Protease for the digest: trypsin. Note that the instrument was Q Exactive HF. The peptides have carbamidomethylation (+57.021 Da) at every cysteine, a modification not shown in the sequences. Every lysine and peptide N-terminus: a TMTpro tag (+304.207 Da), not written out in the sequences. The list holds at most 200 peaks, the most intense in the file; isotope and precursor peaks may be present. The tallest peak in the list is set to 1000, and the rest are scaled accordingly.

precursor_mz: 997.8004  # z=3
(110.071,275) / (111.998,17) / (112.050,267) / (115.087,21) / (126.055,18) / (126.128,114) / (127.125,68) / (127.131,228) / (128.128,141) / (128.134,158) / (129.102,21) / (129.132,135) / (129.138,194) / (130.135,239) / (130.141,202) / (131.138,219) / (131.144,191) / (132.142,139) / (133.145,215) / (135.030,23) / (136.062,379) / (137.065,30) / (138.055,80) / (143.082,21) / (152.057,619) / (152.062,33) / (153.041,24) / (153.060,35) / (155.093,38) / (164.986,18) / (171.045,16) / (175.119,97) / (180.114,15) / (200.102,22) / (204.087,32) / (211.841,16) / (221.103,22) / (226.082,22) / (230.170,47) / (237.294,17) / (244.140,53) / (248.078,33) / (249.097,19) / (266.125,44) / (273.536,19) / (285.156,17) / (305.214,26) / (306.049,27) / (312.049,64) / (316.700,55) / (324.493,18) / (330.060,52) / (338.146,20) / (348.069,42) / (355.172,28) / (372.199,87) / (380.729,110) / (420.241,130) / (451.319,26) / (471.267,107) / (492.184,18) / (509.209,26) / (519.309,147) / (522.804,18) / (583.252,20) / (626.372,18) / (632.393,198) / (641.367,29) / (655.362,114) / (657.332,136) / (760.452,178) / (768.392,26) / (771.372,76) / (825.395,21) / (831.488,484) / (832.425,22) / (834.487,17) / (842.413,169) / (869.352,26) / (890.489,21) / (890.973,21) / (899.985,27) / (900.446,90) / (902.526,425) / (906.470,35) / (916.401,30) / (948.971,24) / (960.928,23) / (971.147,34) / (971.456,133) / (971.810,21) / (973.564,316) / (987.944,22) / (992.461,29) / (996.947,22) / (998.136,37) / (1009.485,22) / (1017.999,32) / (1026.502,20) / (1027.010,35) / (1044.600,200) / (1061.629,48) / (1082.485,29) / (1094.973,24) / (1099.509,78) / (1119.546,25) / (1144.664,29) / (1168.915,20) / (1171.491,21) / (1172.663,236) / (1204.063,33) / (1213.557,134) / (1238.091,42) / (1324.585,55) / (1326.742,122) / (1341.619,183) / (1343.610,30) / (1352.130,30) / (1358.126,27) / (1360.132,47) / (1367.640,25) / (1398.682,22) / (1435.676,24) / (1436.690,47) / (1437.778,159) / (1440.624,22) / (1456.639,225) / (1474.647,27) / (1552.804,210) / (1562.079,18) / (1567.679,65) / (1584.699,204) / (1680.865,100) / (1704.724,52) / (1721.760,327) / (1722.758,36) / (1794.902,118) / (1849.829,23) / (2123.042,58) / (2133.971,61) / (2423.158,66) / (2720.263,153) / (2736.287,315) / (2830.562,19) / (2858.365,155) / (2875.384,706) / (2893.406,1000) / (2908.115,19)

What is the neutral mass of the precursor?
That works out to 2990.379 Da: (m/z − 1.00728) × 3.

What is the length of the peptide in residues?
The peptide is 24 residues long.

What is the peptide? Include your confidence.
* DVLQAAAAQHQDQNQEANGEVQS(+79.97)R (0.99)

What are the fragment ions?
m/z 110.071: Imm-H
m/z 115.087: AA-CO internal
m/z 126.128: reporter ion
m/z 127.125: reporter ion
m/z 127.131: reporter ion
m/z 128.128: reporter ion
m/z 128.134: reporter ion
m/z 129.132: reporter ion
m/z 129.138: reporter ion
m/z 130.135: reporter ion
m/z 130.141: reporter ion
m/z 131.138: reporter ion
m/z 131.144: reporter ion
m/z 132.142: reporter ion
m/z 133.145: reporter ion
m/z 143.082: AA internal
m/z 175.119: y1
m/z 200.102: QA internal
m/z 244.140: y2-H3PO4
m/z 266.125: QH internal
m/z 285.156: AAAA internal
m/z 305.214: whole tag
m/z 372.199: y3-H3PO4
m/z 420.241: b1
m/z 471.267: y4-H3PO4
m/z 509.209: QHQD internal
m/z 519.309: b2
m/z 632.393: b3
m/z 655.362: b10 2+
m/z 657.332: y6-H3PO4
m/z 760.452: b4
m/z 768.392: b12-NH3 2+
m/z 771.372: y7-H3PO4
m/z 831.488: b5
m/z 832.425: b13-NH3 2+
m/z 842.413: y8-H3PO4
m/z 869.352: y7
m/z 902.526: b6
m/z 960.928: y17-H3PO4 2+
m/z 971.456: y9-H3PO4
m/z 973.564: b7
m/z 1017.999: b16-NH3 2+
m/z 1026.502: b16 2+
m/z 1027.010: b16 2+ 13C
m/z 1044.600: b8
m/z 1099.509: y10-H3PO4
m/z 1144.664: a9
m/z 1171.491: y21-H2O 2+
m/z 1172.663: b9
m/z 1213.557: y11-H3PO4
m/z 1341.619: y12-H3PO4
m/z 1437.778: b11
m/z 1456.639: y13-H3PO4
m/z 1552.804: b12
m/z 1584.699: y14-H3PO4
m/z 1680.865: b13
m/z 1721.760: y15-H3PO4
m/z 1722.758: y15-H3PO4 13C
m/z 1794.902: b14
m/z 1849.829: y16-H3PO4
m/z 2123.042: b17
m/z 2133.971: y20-H3PO4
m/z 2423.158: b20

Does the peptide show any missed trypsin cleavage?
There are none.

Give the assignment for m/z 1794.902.
That's b14 at m/z 1794.902, in other words the first 14 residues (DVLQAAAAQHQDQN), charge 1+.

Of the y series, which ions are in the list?
y1 and y7.